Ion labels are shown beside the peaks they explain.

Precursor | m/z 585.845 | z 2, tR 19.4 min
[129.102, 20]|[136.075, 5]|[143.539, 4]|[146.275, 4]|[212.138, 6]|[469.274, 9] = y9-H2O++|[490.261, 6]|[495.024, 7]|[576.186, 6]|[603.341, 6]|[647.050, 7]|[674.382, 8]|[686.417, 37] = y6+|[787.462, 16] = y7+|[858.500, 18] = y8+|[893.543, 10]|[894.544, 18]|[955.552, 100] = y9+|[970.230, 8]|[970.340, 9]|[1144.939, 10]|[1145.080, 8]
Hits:
- SKPATPTILSR (good)
Chemical formula: C51H91N15O16
Monoisotopic mass: 1169.6768 Da
Matched intensity: 56%
Backbone bonds with an ion: 4 of 10

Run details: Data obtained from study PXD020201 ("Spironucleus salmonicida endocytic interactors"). In terms of species, the sample is from Spironucleus salmonicida. Conditions of this sample: extract: native anti-HA co-immunoprecipitation eluate. The sample was digested using trypsin. What were the spectra measured on? Orbitrap Fusion Lumos.